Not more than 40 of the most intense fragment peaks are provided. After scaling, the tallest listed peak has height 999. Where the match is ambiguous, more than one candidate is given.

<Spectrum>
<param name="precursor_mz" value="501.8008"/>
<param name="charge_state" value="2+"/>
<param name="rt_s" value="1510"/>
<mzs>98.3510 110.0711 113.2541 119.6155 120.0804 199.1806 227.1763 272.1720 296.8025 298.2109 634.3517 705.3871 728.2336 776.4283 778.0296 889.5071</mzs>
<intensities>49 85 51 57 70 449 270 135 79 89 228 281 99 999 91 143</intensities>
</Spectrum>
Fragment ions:
mz,ion
634.3517,y_6
705.3871,y_7 +A
776.4283,y_8 +A
889.5071,y_9 +L
227.1763,b_2 +LL
298.2109,b_3 +A
199.1806,a_2
Sequences that fit:
#1 LLAAGTLTSR (90%)
Error: +0.1 ppm | Share of listed intensity explained: 77% | Bond coverage: 4 of 9 | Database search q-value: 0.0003 | Cleavage: one end was not made by the enzyme

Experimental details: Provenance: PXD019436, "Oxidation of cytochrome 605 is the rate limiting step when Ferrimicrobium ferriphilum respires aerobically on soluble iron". Biological source: Ferrimicrobium acidiphilum DSM 19497. The protease here was trypsin. MS/MS on Orbitrap Fusion, fragmentation by HCD.